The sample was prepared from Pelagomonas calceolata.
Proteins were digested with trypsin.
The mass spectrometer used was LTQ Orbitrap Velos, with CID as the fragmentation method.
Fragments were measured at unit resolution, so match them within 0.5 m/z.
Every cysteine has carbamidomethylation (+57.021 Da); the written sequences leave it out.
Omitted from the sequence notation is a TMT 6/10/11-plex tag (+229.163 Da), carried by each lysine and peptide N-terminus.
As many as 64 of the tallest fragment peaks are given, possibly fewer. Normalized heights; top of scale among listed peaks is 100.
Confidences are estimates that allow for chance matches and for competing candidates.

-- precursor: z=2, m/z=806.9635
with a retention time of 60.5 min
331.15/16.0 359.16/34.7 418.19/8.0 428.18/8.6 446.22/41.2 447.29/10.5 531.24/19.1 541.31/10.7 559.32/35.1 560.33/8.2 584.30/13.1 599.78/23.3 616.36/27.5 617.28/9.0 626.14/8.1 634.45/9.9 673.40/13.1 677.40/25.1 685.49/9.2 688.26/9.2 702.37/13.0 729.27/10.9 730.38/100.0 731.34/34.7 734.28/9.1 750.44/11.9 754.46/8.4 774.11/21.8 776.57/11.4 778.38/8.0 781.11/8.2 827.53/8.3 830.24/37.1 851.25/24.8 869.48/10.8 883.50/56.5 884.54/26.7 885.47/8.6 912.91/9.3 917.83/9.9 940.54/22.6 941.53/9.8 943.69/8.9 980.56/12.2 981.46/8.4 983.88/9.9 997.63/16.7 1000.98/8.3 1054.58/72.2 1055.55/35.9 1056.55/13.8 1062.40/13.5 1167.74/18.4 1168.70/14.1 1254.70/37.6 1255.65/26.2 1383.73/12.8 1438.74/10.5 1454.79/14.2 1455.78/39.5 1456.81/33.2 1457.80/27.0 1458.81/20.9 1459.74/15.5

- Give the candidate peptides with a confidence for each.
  {"ESIGNPLNLTLGR": "firm"}

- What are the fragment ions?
  331.15: a1, 359.16: b1, 418.19: a2, 428.18: b2-H2O, 446.22: y4 or b2, 531.24: a3, 541.31: b3-H2O or y5-H2O, 559.32: y5 or b3, 584.30: y11²⁺, 616.36: b4, 617.28: b4 M+1, 673.40: y6, 702.37: a5, 730.38: b5, 731.34: b5 M+1, 827.53: b6, 883.50: y8, 884.54: y8 M+1, 940.54: b7, 941.53: b7 M+1, 980.56: y9-NH3, 981.46: y9-NH3 M+1, 997.63: y9, 1054.58: y10, 1055.55: y10 M+1, 1167.74: y11 or b9, 1254.70: y12, 1255.65: y12 M+1, 1438.74: b12

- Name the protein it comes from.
  DM10 domain-containing protein (PECAL_4P24260, A0A8J2SX88), residues 17 to 29.